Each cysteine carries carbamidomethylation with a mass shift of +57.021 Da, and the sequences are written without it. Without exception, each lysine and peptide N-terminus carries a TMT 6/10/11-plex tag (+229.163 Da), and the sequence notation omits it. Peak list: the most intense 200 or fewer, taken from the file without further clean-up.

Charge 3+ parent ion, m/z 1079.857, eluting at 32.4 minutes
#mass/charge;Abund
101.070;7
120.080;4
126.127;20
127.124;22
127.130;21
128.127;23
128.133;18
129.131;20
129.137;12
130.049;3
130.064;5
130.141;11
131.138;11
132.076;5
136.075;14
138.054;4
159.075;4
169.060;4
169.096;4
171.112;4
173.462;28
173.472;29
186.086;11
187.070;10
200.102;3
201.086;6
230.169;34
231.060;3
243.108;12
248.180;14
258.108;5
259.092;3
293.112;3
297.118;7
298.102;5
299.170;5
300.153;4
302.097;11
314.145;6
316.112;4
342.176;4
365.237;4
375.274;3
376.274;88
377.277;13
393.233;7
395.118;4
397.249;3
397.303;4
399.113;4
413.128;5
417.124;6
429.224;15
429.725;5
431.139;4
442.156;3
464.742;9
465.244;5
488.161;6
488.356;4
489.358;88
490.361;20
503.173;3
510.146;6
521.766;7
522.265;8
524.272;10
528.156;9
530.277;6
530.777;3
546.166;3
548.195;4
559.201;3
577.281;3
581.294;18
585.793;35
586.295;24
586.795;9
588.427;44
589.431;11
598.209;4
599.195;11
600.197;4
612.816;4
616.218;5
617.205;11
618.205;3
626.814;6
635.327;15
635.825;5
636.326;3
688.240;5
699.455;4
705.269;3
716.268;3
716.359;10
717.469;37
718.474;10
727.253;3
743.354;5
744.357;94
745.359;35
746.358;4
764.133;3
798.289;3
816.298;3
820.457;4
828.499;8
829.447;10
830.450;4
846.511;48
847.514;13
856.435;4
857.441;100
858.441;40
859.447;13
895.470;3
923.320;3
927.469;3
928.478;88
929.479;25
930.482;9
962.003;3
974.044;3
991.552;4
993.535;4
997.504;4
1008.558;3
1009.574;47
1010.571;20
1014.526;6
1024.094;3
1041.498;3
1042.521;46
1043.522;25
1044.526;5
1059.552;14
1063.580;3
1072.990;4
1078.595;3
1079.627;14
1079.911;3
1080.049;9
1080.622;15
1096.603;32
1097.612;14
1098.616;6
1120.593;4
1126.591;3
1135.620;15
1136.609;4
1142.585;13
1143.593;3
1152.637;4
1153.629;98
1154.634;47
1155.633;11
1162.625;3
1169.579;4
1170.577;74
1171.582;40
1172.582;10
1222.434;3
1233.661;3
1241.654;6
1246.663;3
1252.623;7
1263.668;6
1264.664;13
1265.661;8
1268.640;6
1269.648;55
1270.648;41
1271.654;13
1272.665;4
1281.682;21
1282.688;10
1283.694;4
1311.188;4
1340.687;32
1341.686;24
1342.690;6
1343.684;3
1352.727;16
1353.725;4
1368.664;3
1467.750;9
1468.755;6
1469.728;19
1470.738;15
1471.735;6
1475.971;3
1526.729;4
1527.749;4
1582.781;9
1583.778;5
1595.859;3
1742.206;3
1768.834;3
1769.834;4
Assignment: YMGYIANQVAEGEDDAQGSYEEVLK (99%)
PTMs: only the fixed ones; Calculated monoisotopic mass: 3236.5589 Da; Explained intensity: 78%; Cleavages seen: 23 of 24; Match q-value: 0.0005; Taxon: Chaetomium thermophilum; Measured neutral mass: 3236.549 Da; Residues the ladder does not order: G12-E13
Peak identities: 101.070 immonium Q, 126.127 reporter ion, 127.124 reporter ion, 127.130 reporter ion, 128.127 reporter ion, 128.133 reporter ion, 129.131 reporter ion, 129.137 reporter ion, 130.141 reporter ion, 131.138 reporter ion, 136.075 immonium Y, 159.075 EG-CO internal, 169.060 EG-H2O internal, 171.112 VA internal, 186.086 AN internal, 187.070 EG internal, 200.102 AQ internal, 201.086 AE internal, 230.169 whole tag, 231.060 DD internal, 243.108 NQ internal, 258.108 AEG internal, 259.092 EE internal, 293.112 YE internal, 298.102 EGE-H2O internal, 299.170 IAN internal, 300.153 VAE internal, 302.097 GED internal, 314.145 ANQ internal, 316.112 EGE internal, 342.176 NQV internal, 365.237 a1, 376.274 y1, 377.277 y1+i, 393.233 b1, 417.124 GEDD internal, 431.139 EGED internal, 489.358 y2, 490.361 y2+i, 524.272 b2, 581.294 b3, 588.427 y3, 589.431 y3+i, 699.455 y4-H2O, 716.359 a4, 717.469 y4, 718.474 y4+i, 744.357 b4, 745.359 b4+i, 746.358 b4+2i, 828.499 y5-H2O, 829.447 a5, 830.450 a5+i, 846.511 y5, 847.514 y5+i, 857.441 b5, 858.441 b5+i, 859.447 b5+2i, 928.478 b6, 929.479 b6+i, 930.482 b6+2i, 1009.574 y6, 1010.571 y6+i, 1014.526 a7, 1042.521 b7, 1043.522 b7+i, 1044.526 b7+2i, 1096.603 y7, 1097.612 y7+i, 1098.616 y7+2i, 1135.620 y8-H2O, 1142.585 a8, 1143.593 a8+i, 1153.629 y8, 1154.634 y8+i, 1155.633 y8+2i, 1170.577 b8, 1171.582 b8+i, 1172.582 b8+2i, 1241.654 a9, 1252.623 b9-NH3, 1263.668 y9-H2O, 1264.664 y9-NH3, 1265.661 y9-NH3+i, 1269.648 b9, 1270.648 b9+i, 1271.654 b9+2i, 1272.665 b9+3i, 1281.682 y9, 1282.688 y9+i, 1283.694 y9+2i, 1340.687 b10, 1341.686 b10+i, 1342.690 b10+2i, 1343.684 b10+3i, 1352.727 y10, 1353.725 y10+i, 1467.750 y11, 1468.755 y11+i, 1469.728 b11, 1470.738 b11+i, 1471.735 b11+2i, 1582.781 y12, 1583.778 y12+i, 1768.834 y14, 1769.834 y14+i

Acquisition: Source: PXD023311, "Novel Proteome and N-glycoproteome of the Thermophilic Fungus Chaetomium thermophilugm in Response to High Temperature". Source species: Thermochaetoides thermophila. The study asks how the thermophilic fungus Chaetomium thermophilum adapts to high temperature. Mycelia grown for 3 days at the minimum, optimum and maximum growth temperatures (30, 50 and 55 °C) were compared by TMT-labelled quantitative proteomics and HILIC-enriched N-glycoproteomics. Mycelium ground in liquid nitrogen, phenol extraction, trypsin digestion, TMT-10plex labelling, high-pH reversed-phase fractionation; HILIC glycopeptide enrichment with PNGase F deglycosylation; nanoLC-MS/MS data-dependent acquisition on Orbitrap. Recorded for this sample: strain: CGMCC 3.17990; material: mycelium; medium: CCM medium; time: 3 days growth; temperature: 30, 50 and 55 °C mixed in one TMT set; fraction: 5. Enzymatic digestion was performed using trypsin. Instrument: Q Exactive Plus (fragmentation by HCD).